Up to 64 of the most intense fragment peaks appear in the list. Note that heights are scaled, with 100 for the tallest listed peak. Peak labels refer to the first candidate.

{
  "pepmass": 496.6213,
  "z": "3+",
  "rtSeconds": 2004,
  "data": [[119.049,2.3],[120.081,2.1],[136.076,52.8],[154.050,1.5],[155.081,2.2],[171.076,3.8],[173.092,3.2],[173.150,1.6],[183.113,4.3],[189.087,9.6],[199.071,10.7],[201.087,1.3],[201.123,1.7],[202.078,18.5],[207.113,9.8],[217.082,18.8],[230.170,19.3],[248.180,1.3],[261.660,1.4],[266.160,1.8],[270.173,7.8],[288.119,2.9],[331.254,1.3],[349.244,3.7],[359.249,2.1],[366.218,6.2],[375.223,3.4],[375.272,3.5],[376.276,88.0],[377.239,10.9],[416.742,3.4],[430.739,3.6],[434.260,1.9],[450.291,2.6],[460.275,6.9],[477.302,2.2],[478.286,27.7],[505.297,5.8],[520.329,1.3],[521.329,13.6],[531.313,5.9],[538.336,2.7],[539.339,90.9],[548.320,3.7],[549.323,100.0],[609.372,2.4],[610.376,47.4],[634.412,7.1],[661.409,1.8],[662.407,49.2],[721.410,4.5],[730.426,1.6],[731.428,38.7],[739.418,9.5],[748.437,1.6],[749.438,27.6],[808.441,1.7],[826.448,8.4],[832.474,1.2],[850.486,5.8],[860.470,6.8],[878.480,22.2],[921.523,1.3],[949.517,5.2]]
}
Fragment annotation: 120.081 is F immonium, 136.076 is Y immonium, 155.081 is internal TA-H2O, 173.092 is internal TA, 183.113 is internal LS-H2O, 189.087 is internal SE-CO, 199.071 is internal SE-H2O, 201.087 is internal EA, 201.123 is internal LS, 217.082 is internal SE, 230.170 is tag ion, 261.660 is y(2)-NH3 2+, 270.173 is y(2) 2+, 288.119 is internal SEA, 349.244 is a(1), 359.249 is y(1)-NH3, 376.276 is y(1), 377.239 is b(1), 450.291 is a(2), 460.275 is b(2)-H2O, 478.286 is b(2), 521.329 is a(3), 531.313 is b(3)-H2O, 539.339 is y(2), 549.323 is b(3), 610.376 is y(3), 634.412 is a(4), 662.407 is b(4), 721.410 is y(4)-H2O, 731.428 is b(5)-H2O, 739.418 is y(4), 749.438 is b(5), 808.441 is y(5)-H2O, 826.448 is y(5), 850.486 is a(6), 860.470 is b(6)-H2O, 878.480 is b(6), 921.523 is y(6)-H2O, 949.517 is b(7)
Matches: {"(tmt)-FTALSEAYK(tmt)": "secure"}
Modifications: a TMT 6/10/11-plex tag on the N-terminus and a TMT 6/10/11-plex tag on K9
Elemental formula: C64[13C]8H112N12[15N]2O19
Calculated mass: 1486.8437 Da
Bonds covered: 8 of 8
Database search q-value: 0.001
Source protein: 3-hydroxyacyl-CoA dehydrogenase (EU348_03945, A0A411DJ02)
Position in protein: 46-54

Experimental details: Biological source: Chryseobacterium sp. P567. Sample details: strain: WX1; material: cells; time: 24 h; medium: doxycycline degradation medium. Digestion: trypsin. Precursors were fragmented using HCD; instrument: Orbitrap Exploris 480.